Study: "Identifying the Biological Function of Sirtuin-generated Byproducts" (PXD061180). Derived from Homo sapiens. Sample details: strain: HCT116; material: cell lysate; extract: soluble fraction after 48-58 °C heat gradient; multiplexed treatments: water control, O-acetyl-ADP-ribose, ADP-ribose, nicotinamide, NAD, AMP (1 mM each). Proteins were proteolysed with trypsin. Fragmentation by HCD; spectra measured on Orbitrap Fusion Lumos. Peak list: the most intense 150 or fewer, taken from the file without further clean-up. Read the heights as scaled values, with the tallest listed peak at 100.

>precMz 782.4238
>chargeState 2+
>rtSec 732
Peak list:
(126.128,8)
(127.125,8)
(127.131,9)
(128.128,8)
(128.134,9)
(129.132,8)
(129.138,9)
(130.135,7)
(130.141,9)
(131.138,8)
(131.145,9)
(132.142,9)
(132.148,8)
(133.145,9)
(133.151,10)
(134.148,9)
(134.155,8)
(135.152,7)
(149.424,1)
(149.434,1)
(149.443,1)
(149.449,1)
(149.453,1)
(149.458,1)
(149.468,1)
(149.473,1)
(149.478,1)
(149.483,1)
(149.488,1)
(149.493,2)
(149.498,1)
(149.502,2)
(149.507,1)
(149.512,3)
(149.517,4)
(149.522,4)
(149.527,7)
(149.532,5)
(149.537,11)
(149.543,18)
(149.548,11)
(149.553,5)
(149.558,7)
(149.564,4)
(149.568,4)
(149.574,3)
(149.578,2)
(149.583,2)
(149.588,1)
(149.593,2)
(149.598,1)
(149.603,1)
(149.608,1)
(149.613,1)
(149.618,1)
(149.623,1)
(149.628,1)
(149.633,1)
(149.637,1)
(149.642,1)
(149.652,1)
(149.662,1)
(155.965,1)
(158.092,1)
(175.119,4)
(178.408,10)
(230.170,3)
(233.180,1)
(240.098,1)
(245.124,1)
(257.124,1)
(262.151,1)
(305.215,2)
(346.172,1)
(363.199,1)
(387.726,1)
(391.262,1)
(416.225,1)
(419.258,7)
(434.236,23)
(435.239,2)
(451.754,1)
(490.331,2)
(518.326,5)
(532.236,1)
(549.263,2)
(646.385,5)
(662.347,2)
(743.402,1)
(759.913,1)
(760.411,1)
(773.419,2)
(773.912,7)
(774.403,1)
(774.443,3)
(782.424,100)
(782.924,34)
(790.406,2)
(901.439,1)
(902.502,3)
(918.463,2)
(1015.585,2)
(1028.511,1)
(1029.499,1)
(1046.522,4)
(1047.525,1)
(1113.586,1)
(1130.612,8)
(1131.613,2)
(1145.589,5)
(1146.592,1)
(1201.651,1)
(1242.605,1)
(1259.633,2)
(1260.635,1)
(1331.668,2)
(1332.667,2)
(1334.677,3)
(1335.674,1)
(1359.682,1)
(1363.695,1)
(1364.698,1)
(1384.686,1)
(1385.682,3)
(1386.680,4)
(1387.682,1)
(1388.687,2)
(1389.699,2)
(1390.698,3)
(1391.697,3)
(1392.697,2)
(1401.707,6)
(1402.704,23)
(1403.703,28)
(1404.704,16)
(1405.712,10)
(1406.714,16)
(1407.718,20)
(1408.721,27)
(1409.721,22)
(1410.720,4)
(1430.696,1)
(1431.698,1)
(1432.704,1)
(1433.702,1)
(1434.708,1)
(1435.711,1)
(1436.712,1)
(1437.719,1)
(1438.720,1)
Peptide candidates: {"[TMTpro]-NVQQQLDATSR": 0.99}
Mods: a TMTpro tag on the N-terminus
Calculated mass: 1562.8337 Da
Error: -0.4 ppm
Bonds covered: 10 of 10
Protein: TIMELESS-interacting protein (TIPIN, Q9BVW5)
Residues: 285-295
Taxon: Homo sapiens
Measured neutral mass: 1562.833 Da
Marked peaks:
m/z 175.12: y1
m/z 262.15: y2
m/z 363.20: y3
m/z 434.24: y4
m/z 549.26: y5
m/z 662.35: y6
m/z 790.41: y7
m/z 918.46: y8
m/z 1046.52: y9
m/z 1145.59: y10
m/z 419.26: b1
m/z 518.33: b2
m/z 646.39: b3
m/z 774.44: b4
m/z 902.50: b5
m/z 1015.59: b6
m/z 1130.61: b7
m/z 1201.65: b8
m/z 158.09: y1-NH3
m/z 245.12: y2-NH3
m/z 346.17: y3-NH3
m/z 416.23: y4-H2O
m/z 532.24: y5-NH3
m/z 901.44: y8-NH3
m/z 1028.51: y9-H2O
m/z 1029.50: y9-NH3
m/z 1113.59: b7-NH3
m/z 391.26: a1
m/z 490.33: a2
m/z 773.42: p-H2O++
m/z 773.91: p-NH3++
m/z 782.42: p++
m/z 305.22: whole tag
m/z 126.13: reporter ion
m/z 127.13: reporter ion
m/z 127.13: reporter ion
m/z 128.13: reporter ion
m/z 128.13: reporter ion
m/z 129.13: reporter ion
m/z 129.14: reporter ion
m/z 130.14: reporter ion
m/z 130.14: reporter ion
m/z 131.14: reporter ion
m/z 131.15: reporter ion
m/z 132.14: reporter ion
m/z 132.15: reporter ion
m/z 133.15: reporter ion
m/z 133.15: reporter ion
m/z 134.15: reporter ion
m/z 134.16: reporter ion
m/z 135.15: reporter ion
m/z 435.24: y4 isotope
m/z 782.92: p++ isotope
m/z 1047.53: y9 isotope
m/z 1131.61: b7 isotope
m/z 1146.59: y10 isotope